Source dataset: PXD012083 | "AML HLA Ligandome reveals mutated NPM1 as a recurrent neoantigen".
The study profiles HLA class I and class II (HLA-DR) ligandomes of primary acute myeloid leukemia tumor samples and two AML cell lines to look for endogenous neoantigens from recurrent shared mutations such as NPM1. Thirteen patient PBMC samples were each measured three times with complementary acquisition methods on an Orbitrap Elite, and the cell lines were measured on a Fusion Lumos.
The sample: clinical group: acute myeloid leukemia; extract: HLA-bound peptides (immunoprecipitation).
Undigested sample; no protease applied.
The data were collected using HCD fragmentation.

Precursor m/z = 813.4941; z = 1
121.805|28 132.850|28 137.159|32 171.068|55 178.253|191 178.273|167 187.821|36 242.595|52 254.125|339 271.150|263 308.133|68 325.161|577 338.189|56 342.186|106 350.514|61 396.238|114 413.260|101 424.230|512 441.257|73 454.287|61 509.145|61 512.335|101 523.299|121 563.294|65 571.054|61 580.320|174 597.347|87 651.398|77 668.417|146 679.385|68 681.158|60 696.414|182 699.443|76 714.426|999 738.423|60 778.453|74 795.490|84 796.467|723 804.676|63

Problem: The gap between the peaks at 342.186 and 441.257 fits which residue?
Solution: Subtraction gives 99.071, which matches the residue mass of valine (V) (99.068).

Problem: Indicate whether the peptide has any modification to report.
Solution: Nope.

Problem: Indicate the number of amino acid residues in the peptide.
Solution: Residue count: 8.

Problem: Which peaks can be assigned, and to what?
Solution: b2 = 271.150 | b3 = 342.186 | a4 = 413.260 | b4-NH3 = 424.230 | b4 = 441.257 | b5-NH3 = 523.299 | b6-NH3 = 580.320 | b6 = 597.347 | a7 = 668.417 | b7-NH3 = 679.385 | b7 = 696.414 | y7 = 699.443 | parent-H2O = 795.490 | parent-NH3 = 796.467

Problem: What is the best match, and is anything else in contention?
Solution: NRAVVGVV (99%)

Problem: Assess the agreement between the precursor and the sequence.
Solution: Using the theoretical m/z of 813.4941, one obtains an error of 0.0 ppm.

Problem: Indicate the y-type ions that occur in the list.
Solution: y7.

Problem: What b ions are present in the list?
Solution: b2, b3, b4, b6 and b7.

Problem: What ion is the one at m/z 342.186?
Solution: That peak, m/z 342.186, is b3: the first 3 residues (NRA), charge 1+.